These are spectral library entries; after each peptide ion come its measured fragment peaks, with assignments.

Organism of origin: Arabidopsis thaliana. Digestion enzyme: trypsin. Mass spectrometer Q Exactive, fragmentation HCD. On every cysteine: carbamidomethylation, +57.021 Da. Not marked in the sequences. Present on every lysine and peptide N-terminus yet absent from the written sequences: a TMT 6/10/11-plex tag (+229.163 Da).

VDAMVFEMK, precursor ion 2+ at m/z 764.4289
230.173, 100 "whole tag"
226.720, 60
248.184, 56
444.271, 36 "b(2)"
376.280, 35 "y(1)"
110.073, 26
646.345, 24 "b(4)"
136.078, 23
120.082, 23 "immonium F"
515.312, 21 "b(3)"
745.424, 19 "b(5)"
783.433, 19 "y(4)"
433.302, 18
1370.717, 15
1021.536, 14 "b(7)"
1373.735, 14
507.322, 14 "y(2)"
329.243, 13 "b(1)"
301.248, 12 "a(1)"
175.121, 12
1199.624, 12 "y(8)"
892.504, 11 "b(6)"
636.366, 11 "y(3)"
188.162, 9
882.501, 9 "y(5)"
364.271, 9
1084.591, 8 "y(7)"
235.123, 8
343.258, 8
365.242, 7
618.358, 7 "y(3)-H2O"
647.356, 7 "b(4) M+1"
1369.729, 7
212.108, 6
772.419, 6
746.417, 6 "b(5) M+1"
958.510, 6
244.098, 6
729.408, 6
185.095, 6
249.191, 6
159.094, 5
133.045, 5
315.267, 5
1013.563, 5 "y(6)"
240.101, 5
732.392, 5
798.492, 5
434.312, 5
717.436, 5 "a(5)"
213.092, 5
1110.662, 5
808.426, 5
754.495, 5
693.367, 5
994.517, 5
505.330, 5
474.953, 5
1000.477, 5
821.409, 5
828.488, 5
548.365, 4
141.104, 4
880.455, 4
Probability correct: 99%